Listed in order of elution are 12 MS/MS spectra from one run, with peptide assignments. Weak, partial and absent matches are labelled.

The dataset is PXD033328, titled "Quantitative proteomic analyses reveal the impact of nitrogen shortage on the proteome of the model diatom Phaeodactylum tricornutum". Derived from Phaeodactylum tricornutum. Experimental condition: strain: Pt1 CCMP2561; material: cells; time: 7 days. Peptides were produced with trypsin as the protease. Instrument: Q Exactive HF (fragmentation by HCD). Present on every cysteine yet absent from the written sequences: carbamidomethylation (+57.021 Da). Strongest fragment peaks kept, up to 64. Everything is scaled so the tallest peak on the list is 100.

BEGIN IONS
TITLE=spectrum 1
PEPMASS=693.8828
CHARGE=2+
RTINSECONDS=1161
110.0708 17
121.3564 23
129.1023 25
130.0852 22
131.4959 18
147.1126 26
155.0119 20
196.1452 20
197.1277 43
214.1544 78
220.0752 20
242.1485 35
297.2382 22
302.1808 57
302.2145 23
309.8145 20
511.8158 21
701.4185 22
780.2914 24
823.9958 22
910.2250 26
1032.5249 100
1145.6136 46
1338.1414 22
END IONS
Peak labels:
* 147.11 = y1
* 701.42 = y6
* 1032.52 = y9
* 1145.61 = y10
* 242.15 = b2
* 129.10 = y1-H2O
* 130.09 = y1-NH3
* 214.15 = a2
* 197.13 = internal-PV
Peptide: QLISEDTTRPVK (90%)
Error: -0.3 ppm

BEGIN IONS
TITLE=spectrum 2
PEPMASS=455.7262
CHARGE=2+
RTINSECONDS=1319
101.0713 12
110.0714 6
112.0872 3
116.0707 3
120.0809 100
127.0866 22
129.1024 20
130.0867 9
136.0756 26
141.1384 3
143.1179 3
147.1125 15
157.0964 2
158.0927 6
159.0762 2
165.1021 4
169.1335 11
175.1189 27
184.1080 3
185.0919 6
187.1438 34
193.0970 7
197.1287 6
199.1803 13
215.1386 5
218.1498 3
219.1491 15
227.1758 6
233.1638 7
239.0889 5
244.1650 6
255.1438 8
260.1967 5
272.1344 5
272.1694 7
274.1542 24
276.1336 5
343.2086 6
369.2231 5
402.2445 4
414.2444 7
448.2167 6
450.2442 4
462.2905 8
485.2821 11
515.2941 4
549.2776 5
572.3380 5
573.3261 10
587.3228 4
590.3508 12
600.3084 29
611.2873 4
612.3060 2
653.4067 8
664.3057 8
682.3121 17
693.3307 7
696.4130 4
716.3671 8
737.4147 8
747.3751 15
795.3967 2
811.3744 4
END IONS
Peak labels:
* 175.12 = y1
* 402.24 = y3
* 549.28 = y4
* 664.31 = y5
* 811.37 = y6
* 158.09 = y1-NH3
* 272.13 = y2-NH3
* 485.28 = y4-CH4SO
* 600.31 = y5-CH4SO
* 747.38 = y6-CH4SO
* 219.15 = a2
* 112.09 = Imm-R-NH3
* 120.08 = Imm-F
Peptide: VFDM(ox)INR (99%)
Error: +0.0 ppm

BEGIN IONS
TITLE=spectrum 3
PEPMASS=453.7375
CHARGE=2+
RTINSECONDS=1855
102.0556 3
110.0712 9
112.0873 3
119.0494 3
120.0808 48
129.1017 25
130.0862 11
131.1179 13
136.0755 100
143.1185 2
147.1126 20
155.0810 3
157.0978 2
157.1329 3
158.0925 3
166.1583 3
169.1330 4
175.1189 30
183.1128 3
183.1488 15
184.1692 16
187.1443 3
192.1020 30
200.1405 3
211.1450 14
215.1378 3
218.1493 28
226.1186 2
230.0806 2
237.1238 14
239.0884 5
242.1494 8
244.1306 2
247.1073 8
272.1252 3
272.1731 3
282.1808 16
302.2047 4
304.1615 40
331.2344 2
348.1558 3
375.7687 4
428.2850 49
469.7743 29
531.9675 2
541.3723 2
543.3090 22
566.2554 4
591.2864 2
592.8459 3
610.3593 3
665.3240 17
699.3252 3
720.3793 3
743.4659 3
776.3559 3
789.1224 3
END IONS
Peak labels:
* 175.12 = y1
* 304.16 = y2
* 566.26 = y4
* 665.32 = y5
* 242.15 = b2
* 158.09 = y1-NH3
* 776.36 = y6-NH3
* 102.06 = Imm-E
* 112.09 = Imm-R-NH3
* 120.08 = Imm-F
Peptide: IQVFDER (85%)
Error: -0.3 ppm

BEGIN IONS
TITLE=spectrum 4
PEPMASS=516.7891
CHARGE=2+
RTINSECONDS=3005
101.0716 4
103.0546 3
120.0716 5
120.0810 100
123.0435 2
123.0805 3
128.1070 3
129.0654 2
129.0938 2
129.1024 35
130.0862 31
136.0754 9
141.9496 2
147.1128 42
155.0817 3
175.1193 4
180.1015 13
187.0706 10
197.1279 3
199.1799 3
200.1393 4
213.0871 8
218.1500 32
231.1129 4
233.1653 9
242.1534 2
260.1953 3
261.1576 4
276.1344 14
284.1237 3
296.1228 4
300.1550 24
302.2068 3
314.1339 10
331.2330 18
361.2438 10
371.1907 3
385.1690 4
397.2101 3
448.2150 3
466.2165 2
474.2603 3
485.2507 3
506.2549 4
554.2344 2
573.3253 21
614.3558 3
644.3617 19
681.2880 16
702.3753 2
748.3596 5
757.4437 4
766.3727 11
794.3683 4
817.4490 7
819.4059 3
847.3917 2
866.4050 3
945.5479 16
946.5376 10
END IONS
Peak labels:
* 147.11 = y1
* 260.20 = y2
* 361.24 = y3
* 573.33 = y5
* 644.36 = y6
* 757.44 = y7
* 129.07 = b2
* 276.13 = b3
* 129.10 = y1-H2O
* 130.09 = y1-NH3
* 101.07 = a2
* 213.09 = internal-PD
* 233.17 = internal-FL-CO
* 261.16 = internal-FL
* 284.12 = internal-APD
* 296.12 = internal-PDT-H2O
* 314.13 = internal-PDT
* 385.17 = internal-APDT
* 397.21 = internal-LAPD
* 120.08 = Imm-F
Peptide: GAFLAPDTLK (99%)
Error: -1.5 ppm

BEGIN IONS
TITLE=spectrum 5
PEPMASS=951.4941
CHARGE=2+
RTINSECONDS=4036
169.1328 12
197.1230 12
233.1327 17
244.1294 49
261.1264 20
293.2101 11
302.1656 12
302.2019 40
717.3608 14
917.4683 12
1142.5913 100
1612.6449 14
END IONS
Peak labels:
* 717.36 = y8
* 917.47 = y10
* 1142.59 = y12
* 261.13 = b2
* 233.13 = a2
Peptide: M(ox)LLDGTLPQSIGGGVGQSR (60%)

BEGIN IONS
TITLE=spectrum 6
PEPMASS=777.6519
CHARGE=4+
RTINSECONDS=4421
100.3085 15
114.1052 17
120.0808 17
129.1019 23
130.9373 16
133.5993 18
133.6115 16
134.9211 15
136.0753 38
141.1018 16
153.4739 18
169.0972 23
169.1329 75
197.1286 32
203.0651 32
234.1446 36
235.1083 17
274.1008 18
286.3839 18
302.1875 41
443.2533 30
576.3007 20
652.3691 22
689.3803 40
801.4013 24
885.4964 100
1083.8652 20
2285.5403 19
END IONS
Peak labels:
* 234.14 = y2
* 576.30 = y5
* 689.38 = y6
* 885.50 = y8
* 443.25 = y8++
* 203.07 = b2
* 274.10 = b3
* 129.10 = y1-H2O
* 141.10 = internal-PA-CO
* 169.10 = internal-PA
* 169.13 = internal-PV-CO
* 197.13 = internal-PV
* 235.11 = internal-AY
* 136.08 = Imm-Y
Peptide: SDAYLLVDHKPVLNPACNGSAPVINLDSK (60%)

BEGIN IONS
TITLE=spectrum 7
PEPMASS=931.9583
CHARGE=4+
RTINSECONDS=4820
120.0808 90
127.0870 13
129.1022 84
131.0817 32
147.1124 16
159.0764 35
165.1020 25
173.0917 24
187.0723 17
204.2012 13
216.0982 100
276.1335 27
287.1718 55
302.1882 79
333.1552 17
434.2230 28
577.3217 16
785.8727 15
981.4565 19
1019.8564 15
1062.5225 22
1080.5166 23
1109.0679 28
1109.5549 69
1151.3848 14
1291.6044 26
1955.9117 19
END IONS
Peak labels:
* 147.11 = y1
* 434.22 = y4
* 1062.52 = y10
* 1291.60 = y12
* 1109.07 = y20++
* 159.08 = b2
* 216.10 = b3
* 129.10 = y1-H2O
* 131.08 = a2
* 173.09 = internal-TA
* 187.07 = internal-GE
* 276.13 = internal-FQ
* 333.16 = internal-FQG
* 120.08 = Imm-F
Peptide: SAGVTAFQGFGELQDPHTILVHQNDGTQQTITADK (60%)

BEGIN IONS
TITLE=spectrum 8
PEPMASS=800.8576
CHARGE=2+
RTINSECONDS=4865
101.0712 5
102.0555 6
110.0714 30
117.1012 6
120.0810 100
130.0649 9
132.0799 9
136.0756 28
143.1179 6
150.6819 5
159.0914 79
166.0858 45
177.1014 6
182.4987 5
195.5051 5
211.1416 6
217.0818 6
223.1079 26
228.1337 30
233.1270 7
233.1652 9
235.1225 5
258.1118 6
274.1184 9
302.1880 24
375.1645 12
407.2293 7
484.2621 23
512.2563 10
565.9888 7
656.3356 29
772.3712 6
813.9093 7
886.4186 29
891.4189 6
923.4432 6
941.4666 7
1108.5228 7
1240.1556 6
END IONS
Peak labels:
* 166.09 = y1
* 223.11 = y2
* 512.26 = b4
* 772.37 = b6
* 886.42 = b7
* 233.17 = a2
* 484.26 = a4
* 217.08 = internal-TD
* 375.16 = internal-PYN
* 102.06 = Imm-E
* 110.07 = Imm-H
* 120.08 = Imm-F
* 136.08 = Imm-Y
Peptide: LFNHPYNFETDGF (90%)
Error: +0.8 ppm

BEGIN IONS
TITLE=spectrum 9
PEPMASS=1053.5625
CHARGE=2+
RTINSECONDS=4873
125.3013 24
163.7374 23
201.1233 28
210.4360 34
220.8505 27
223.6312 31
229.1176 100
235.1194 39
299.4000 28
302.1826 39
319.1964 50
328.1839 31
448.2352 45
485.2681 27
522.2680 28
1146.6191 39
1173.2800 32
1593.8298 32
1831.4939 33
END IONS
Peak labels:
* 319.20 = y3
* 448.24 = y4
* 1146.62 = y11
* 1593.83 = y15
* 229.12 = b2
* 328.18 = b3
* 201.12 = a2
Peptide: DIVNAPHNVLNSLSLAETAK (90%)
Error: -0.6 ppm

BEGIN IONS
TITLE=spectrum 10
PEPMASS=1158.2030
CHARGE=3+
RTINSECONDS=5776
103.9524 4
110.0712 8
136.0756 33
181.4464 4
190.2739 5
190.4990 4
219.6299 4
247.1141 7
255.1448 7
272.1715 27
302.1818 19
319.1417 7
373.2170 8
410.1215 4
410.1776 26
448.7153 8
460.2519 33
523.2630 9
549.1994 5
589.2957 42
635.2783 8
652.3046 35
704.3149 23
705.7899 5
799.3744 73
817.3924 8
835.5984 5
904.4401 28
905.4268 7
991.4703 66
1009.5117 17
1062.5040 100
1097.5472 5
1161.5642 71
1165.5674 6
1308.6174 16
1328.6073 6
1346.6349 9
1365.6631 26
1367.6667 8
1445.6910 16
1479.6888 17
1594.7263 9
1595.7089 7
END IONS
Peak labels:
* 272.17 = y2
* 373.22 = y3
* 460.25 = y4
* 589.30 = y5
* 704.31 = y6
* 817.39 = y7
* 904.44 = y8
* 991.47 = y9
* 1062.50 = y10
* 1161.56 = y11
* 1308.62 = y12
* 1365.66 = y13
* 1479.69 = y14
* 1594.73 = y15
* 905.43 = y18++
* 410.18 = b4
* 523.26 = b5
* 652.30 = b6
* 799.37 = b7
* 448.72 = b8++
* 1009.51 = b9
* 1346.63 = b12
* 1445.69 = b13
* 1328.61 = b26++
* 255.14 = y2-NH3
* 635.28 = b6-NH3
* 1165.57 = b11-H2O
* 319.14 = internal-NGF
* 110.07 = Imm-H
* 136.08 = Imm-Y
Peptide: NTGHLEFPLSSYVM(ox)AGSADNGFVASSIDESTPR (99%)
Error: -0.5 ppm

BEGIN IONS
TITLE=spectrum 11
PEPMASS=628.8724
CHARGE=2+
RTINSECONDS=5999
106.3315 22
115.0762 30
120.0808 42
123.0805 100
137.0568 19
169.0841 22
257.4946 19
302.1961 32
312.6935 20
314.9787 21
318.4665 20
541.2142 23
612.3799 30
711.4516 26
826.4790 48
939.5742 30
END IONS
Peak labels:
* 612.38 = y5
* 711.45 = y6
* 826.48 = y7
* 939.57 = y8
* 120.08 = Imm-F
Peptide: FGILDVQVPLR (90%)
Error: +1.1 ppm

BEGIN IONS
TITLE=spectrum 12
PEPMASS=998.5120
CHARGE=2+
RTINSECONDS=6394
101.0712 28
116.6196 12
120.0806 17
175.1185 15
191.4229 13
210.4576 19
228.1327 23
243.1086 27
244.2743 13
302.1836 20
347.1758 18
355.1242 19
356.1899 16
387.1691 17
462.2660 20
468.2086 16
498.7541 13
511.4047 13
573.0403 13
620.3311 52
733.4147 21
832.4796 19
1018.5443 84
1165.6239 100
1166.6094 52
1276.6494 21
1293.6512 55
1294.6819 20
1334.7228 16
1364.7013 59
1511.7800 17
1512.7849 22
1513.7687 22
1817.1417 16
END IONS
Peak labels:
* 175.12 = y1
* 462.27 = y4
* 620.33 = y6
* 733.41 = y7
* 832.48 = y8
* 1018.54 = y10
* 1165.62 = y11
* 1293.65 = y12
* 1364.70 = y13
* 1511.78 = y14
* 228.13 = b2
* 356.19 = b3
* 1276.65 = y12-NH3
* 468.21 = b4-NH3
* 243.11 = internal-NQ
* 101.07 = Imm-Q
* 120.08 = Imm-F
* 1512.78 = y14 isotope
Peptide: LNQEFAQFGEVLSATVSR (99%)
Error: +1.6 ppm